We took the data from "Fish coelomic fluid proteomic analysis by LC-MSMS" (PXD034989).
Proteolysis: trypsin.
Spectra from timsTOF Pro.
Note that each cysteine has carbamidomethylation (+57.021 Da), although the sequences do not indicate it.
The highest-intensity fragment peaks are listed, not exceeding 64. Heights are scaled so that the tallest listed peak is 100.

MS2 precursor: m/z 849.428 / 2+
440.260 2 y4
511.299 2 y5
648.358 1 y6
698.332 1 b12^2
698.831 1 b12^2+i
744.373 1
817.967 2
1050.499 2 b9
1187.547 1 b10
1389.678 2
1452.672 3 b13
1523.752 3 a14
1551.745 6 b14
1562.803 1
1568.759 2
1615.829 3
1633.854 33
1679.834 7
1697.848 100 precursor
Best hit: NM[Oxidation]ATRPYSIHAHGVK 0.90
Molecular formula: C73H116N24O21S; Matched intensity: 71%; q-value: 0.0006; Neutral mass: 1696.841 Da; Residues whose order the peaks leave open: N1-I9